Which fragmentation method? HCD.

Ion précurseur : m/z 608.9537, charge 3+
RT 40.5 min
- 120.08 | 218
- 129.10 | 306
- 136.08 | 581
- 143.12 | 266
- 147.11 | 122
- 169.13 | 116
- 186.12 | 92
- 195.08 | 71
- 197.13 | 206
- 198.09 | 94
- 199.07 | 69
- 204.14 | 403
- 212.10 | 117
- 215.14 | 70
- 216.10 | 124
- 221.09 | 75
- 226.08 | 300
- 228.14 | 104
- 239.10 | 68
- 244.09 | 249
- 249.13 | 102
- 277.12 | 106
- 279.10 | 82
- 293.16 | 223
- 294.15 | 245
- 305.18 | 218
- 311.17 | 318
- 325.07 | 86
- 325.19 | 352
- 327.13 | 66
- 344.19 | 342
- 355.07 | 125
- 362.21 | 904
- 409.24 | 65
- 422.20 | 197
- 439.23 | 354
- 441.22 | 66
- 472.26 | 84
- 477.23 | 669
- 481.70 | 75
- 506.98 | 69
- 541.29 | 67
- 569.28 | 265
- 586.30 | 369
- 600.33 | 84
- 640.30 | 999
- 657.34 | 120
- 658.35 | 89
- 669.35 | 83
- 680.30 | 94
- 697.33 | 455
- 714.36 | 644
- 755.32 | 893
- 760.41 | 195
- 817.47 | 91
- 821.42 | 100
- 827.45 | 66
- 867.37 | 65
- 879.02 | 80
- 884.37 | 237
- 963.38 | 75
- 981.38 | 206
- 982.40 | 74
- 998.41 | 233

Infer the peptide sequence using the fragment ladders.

The precursor at m/z 608.9537 with charge 3+ has a neutral mass of 1823.839 Da.

Beginning at water plus a proton (19.018), read the y ions from the C-terminus:
y1 147.11: +128.09 = K
y2 204.14: +57.03 = G
y3 305.18: +101.04 = T
y4 362.21: +57.03 = G
y5 477.23: +115.02 = D
y6 640.30: +163.07 = Y
y7 755.32: +115.02 = D
y8 884.37: +129.05 = E
y9 998.41: +114.04 = N
MH+ - last y ion: 826.44 = residues not identified by this step

The b series is read from the N-terminus and starts from a proton (1.007):
b2 212.10: +211.09 = maybe N + P; order not shown
b3 311.17: +99.07 = V
b4 439.23: +128.06 = Q
b5 586.30: +147.07 = F
b6 657.34: +71.04 = A
b7 714.36: +57.02 = G
b8 827.45: +113.09 = L/I

So far the sequence reads (211.09 Da)VQFAGLNEDYDGTGK, with masses in place of the unread parts. I and L are not distinguished.

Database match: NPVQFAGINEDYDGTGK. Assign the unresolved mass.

NP weighs 211.096, for the gap of 211.09.
Whole peptide: calculated 1823.833 Da, measured 1823.839.

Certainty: 99%
Interpreted peaks: {"120.08": "imm F", "129.10": "y1-H2O", "136.08": "imm Y", "147.11": "y1", "169.13": "int(PV-CO)", "186.12": "y2-H2O", "195.08": "b2-NH3", "197.13": "int(PV)", "198.09": "int(GTG-H2O)", "204.14": "y2", "212.10": "b2", "216.10": "int(GTG)", "226.08": "int(NE-H2O)", "228.14": "int(VQ)", "244.09": "int(NE)", "279.10": "int(DY)", "293.16": "b3-H2O", "294.15": "b3-NH3", "305.18": "y3", "311.17": "b3", "325.19": "int(PVQ)", "344.19": "y4-H2O", "362.21": "y4", "422.20": "b4-NH3", "439.23": "b4", "472.26": "int(PVQF)", "477.23": "y5", "569.28": "b5-NH3", "586.30": "b5", "640.30": "y6", "657.34": "b6", "697.33": "b7-NH3", "714.36": "b7", "755.32": "y7", "827.45": "b8", "884.37": "y8", "981.38": "y9-NH3", "998.41": "y9"}